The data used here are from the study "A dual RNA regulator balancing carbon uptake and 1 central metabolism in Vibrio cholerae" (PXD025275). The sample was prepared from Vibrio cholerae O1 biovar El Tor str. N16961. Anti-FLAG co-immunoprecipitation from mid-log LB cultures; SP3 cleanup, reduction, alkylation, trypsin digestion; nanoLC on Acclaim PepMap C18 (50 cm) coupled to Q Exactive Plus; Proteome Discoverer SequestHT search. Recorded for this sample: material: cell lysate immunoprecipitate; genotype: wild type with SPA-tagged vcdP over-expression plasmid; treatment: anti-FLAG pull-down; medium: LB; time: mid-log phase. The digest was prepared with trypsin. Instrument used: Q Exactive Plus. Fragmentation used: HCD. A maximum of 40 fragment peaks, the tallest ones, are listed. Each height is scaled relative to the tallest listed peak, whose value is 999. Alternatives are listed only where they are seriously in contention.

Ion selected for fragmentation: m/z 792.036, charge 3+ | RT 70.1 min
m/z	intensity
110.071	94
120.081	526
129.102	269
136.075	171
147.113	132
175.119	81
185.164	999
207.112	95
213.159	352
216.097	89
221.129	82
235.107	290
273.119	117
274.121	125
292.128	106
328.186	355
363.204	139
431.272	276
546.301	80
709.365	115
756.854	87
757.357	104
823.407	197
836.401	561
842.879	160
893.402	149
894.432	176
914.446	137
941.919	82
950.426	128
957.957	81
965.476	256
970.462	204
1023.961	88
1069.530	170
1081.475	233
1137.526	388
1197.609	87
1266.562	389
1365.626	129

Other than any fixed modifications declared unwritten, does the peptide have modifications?
No modifications to list.

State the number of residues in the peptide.
Residues: 21.

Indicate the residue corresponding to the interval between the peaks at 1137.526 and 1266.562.
A difference of 129.036 is observed; it matches glutamate (E), residue mass 129.043.

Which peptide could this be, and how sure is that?
* LVDFNTGDFVEGDAANYDQRK (99%)

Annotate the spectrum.
* 120.081 = F immonium
* 129.102 = y1-H2O
* 136.075 = Y immonium
* 147.113 = y1
* 185.164 = a2
* 213.159 = b2
* 216.097 = int NT
* 273.119 = int NTG
* 328.186 = b3
* 431.272 = y3
* 546.301 = y4
* 709.365 = y5
* 756.854 = y13 2+
* 757.357 = y13 2+ iso1
* 823.407 = y6
* 842.879 = y15 2+
* 893.402 = y16 2+
* 894.432 = y7
* 941.919 = y17-NH3 2+
* 950.426 = y17 2+
* 965.476 = y8
* 1023.961 = y18 2+
* 1081.475 = y19 2+
* 1137.526 = y10
* 1266.562 = y11
* 1365.626 = y12

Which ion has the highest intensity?
The ion at m/z 185.164 is a2, corresponding to the first 2 residues (LV), charge 1+, minus CO.

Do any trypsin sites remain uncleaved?
Total missed: 1 (after R20).